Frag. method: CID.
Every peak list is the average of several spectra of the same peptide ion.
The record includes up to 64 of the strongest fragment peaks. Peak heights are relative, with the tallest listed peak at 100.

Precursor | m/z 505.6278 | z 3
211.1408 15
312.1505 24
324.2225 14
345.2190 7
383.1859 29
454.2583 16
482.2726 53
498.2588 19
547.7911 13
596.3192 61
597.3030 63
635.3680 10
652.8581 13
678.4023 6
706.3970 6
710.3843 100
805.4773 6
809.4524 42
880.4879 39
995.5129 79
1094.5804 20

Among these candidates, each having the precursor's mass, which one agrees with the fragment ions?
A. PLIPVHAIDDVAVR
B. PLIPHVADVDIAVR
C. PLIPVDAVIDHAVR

Pick C, PLIPVDAVIDHAVR. Match counts for b and y ions: 9 for A, 7 for B and 17 for C.

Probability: 0.99
Interpreted peaks: y3 = 345.2190; y4 = 482.2726; y5 = 597.3030; y6 = 710.3843; y7 = 809.4524; y8 = 880.4879; y9 = 995.5129; y9²⁺ = 498.2588; y10 = 1094.5804; y10²⁺ = 547.7911; y11²⁺ = 596.3192; y12²⁺ = 652.8581; b2 = 211.1408; b3 = 324.2225; b6 = 635.3680; b7 = 706.3970; b8 = 805.4773; a7 = 678.4023; PVD internal = 312.1505; PVDA internal = 383.1859